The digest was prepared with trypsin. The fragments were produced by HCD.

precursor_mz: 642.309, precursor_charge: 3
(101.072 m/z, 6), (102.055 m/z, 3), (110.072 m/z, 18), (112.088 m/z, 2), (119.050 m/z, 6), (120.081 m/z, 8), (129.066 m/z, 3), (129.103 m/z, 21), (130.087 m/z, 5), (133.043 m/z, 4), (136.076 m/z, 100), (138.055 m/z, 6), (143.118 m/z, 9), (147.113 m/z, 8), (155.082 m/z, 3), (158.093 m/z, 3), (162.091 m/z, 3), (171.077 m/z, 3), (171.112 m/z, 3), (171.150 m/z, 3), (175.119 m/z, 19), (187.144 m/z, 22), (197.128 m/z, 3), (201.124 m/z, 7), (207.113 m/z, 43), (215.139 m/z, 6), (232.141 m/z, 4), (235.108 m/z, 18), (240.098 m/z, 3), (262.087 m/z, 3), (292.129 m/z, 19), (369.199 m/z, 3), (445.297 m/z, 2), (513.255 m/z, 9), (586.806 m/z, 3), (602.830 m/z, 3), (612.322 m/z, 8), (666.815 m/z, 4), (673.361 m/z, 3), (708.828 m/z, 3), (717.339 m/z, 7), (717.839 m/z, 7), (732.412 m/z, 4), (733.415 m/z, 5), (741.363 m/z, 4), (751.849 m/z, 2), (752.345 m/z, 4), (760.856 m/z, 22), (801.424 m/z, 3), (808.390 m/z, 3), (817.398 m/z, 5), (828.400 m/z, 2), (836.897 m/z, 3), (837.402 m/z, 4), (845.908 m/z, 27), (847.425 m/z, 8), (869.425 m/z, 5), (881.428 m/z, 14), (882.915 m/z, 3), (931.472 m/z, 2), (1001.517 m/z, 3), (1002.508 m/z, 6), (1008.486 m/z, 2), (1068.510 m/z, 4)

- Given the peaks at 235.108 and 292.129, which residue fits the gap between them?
  Here the gap is 57.021, a match for glycine (G) with its residue mass of 57.021.

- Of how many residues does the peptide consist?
  Number of residues: 17.

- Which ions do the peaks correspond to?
  175.119 [y1+], 232.141 [y2+], 369.199 [y3+], 513.255 [y5+], 612.322 [y6+], 741.363 [y7+], 869.425 [y8+], 586.806 [y10++], 666.815 [y11++], 717.339 [y12++], 760.856 [y13++], 817.398 [y14++], 845.908 [y15++], 881.428 [y16++], 235.108 [b2+], 292.129 [b3+], 158.093 [y1-NH3+], 708.828 [y12-NH3++], 751.849 [y13-H2O++], 752.345 [y13-NH3++], 808.390 [y14-H2O++], 836.897 [y15-H2O++], 837.402 [y15-NH3++], 207.113 [a2+], 129.066 [internal AG], 143.118 [internal GL-CO], 171.112 [internal GL], 201.124 [internal LS], 262.087 [internal TC(cam)], 101.072 [imm Q], 102.055 [imm E], 110.072 [imm H], 112.088 [imm R-NH3], 120.081 [imm F], 133.043 [imm C(cam)], 136.076 [imm Y], 717.839 [y12++ isotope]

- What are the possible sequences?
  YAGLSTC(cam)FRQEVGSHGR
Match confidence: 0.99

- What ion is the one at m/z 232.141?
  Peak m/z 232.141 -> y2+: the last 2 residues (GR), charge 1+.